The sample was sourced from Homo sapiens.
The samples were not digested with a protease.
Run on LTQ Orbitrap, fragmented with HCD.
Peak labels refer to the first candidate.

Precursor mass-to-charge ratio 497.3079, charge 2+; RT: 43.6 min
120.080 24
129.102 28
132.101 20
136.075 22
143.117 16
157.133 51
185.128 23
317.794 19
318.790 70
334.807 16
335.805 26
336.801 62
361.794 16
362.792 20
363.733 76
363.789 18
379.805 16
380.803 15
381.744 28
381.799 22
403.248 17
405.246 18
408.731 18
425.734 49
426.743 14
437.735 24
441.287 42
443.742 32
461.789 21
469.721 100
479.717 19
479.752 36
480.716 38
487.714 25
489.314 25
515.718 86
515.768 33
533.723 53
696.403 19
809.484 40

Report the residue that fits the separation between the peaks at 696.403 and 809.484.
The gap is 113.081, which matches leucine or isoleucine (L/I), residue mass 113.084.

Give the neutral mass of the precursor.
Subtract 1.00728 from the m/z and multiply the result by 2: 992.601 Da.

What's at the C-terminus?
Residue: leucine or isoleucine (L/I).

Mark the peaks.
y1 132.101 | a2 157.133 | b2 185.128 | b7^2 403.248 | y7^2 405.246 | y8^2 461.789 | y6 696.403 | y7 809.484

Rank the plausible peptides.
ALLKHLEGI (0.99)

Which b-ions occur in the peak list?
b2 and b7.

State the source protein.
Bisphosphoglycerate mutase (BPGM, P07738), residues 194 to 202.

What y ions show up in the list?
y1, y6, y7 and y8.

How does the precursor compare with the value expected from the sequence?
The m/z calculates to 497.3082, so the error is -0.6 ppm.